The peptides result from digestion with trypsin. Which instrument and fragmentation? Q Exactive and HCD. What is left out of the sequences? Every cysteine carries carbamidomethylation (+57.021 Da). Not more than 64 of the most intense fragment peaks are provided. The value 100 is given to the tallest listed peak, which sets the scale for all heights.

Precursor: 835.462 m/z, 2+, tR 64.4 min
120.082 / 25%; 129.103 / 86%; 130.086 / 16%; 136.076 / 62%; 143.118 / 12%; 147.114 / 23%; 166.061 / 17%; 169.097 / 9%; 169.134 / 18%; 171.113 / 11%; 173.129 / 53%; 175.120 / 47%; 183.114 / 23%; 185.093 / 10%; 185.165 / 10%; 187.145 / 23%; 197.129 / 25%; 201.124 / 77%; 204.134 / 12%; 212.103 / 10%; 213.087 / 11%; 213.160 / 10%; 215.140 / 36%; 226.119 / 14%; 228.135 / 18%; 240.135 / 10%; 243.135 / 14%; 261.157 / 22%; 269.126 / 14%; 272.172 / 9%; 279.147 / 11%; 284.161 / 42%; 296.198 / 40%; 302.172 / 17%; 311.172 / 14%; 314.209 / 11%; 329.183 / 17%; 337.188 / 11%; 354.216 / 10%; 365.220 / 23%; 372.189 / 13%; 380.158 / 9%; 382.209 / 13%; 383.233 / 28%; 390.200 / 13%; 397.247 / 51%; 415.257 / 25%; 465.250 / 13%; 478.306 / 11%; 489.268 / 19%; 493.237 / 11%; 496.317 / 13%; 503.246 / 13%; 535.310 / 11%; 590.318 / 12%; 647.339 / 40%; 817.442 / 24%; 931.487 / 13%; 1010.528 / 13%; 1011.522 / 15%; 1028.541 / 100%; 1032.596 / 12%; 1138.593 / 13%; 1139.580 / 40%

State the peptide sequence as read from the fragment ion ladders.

Since the precursor at m/z 835.462 has charge 2+, its neutral mass is 1668.909 Da.

y series (read from the C-terminus; start 19.018, water plus a proton):
y1 147.114: +128.096 = K
y2 261.157: +114.043 = N
y3 390.200: +129.043 = E
y4 489.268: +99.068 = V
y5 590.318: +101.050 = T
y6 647.339: +57.021 = G
y8 817.442: +170.103 = a gap, perhaps A + V, or G + L/I
y9 931.487: +114.045 = N
y10 1028.541: +97.054 = P
MH+ - last y ion: 641.38 = unidentified residues

Beginning at a proton (1.007), read the b ions from the N-terminus:
b2 201.124: +200.117 = a gap, perhaps L/I + S, or T + V
b3 314.209: +113.085 = L/I
b4 415.257: +101.048 = T

Between the cleavages of b 415.257 and y 1028.541, by the precursor mass: 227.13 = a gap, perhaps A + R, or L/I + N, or Q + V

From these steps alone: [gap 200.117]LT[gap 227.13]PN[gap 170.103]GTVENK. Mass does not tell L from I, so L stands for either.

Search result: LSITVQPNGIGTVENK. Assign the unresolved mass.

LS accounts for the 200.117 gap (calc. 200.116).
VQ accounts for the 227.13 gap (calc. 227.127).
GI accounts for the 170.103 gap (calc. 170.106).
Peptide mass: 1668.905 Da (calculated).

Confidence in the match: very high
Marked peaks:
mz,ion
147.114,y1+
261.157,y2+
390.200,y3+
489.268,y4+
590.318,y5+
647.339,y6+
817.442,y8+
931.487,y9+
1028.541,y10+
201.124,b2+
314.209,b3+
415.257,b4+
129.103,y1-H2O+
130.086,y1-NH3+
372.189,y3-H2O+
1010.528,y10-H2O+
1011.522,y10-NH3+
1138.593,y11-H2O+
1139.580,y11-NH3+
183.114,b2-H2O+
296.198,b3-H2O+
397.247,b4-H2O+
496.317,b5-H2O+
173.129,a2+
143.118,int. GI-CO
171.113,int. GI
187.145,int. IT-CO
197.129,int. IT-H2O
212.103,int. PN
215.140,int. IT
226.119,int. QP
228.135,int. VQ
269.126,int. PNG
284.161,int. SIT-H2O
302.172,int. SIT
311.172,int. TVQ-H2O
329.183,int. TVQ
382.209,int. PNGI